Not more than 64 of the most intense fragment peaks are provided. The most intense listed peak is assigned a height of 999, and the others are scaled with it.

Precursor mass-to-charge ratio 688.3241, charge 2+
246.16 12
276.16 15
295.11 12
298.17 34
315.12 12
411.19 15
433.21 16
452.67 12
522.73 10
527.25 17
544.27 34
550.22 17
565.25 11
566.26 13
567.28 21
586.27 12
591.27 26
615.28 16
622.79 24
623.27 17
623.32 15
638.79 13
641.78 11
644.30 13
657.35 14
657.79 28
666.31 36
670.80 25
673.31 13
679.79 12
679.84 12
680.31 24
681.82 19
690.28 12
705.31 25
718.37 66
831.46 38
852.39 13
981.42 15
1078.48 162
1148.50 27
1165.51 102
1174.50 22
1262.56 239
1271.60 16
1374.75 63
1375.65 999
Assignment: IPSPEFNSNNEK
How sure: firm
Modified residues: none
Calculated mass: 1374.6416 Da
Matched intensity: 71%
Bond coverage: 8 of 11
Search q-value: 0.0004
Protein: Increased sodium tolerance protein 2 (IST2, P38250)
Order taken from the database: S8-N10, E11-K12
Identified fragments:
276.16	y2
298.17	b3
411.19	int. PSPE
591.27	y5
622.79	y11-H2O++
623.27	y11-NH3++
705.31	y6
852.39	y7
981.42	y8
1078.48	y9
1165.51	y10
1262.56	y11
1375.65	parent

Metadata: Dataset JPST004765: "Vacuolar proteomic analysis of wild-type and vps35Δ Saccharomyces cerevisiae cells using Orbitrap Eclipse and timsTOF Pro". The biological material was derived from Saccharomyces cerevisiae. Sample details: strain: BY4741; material: isolated vacuoles; genotype: wild type; time: stationary phase. Protein cleavage by trypsin.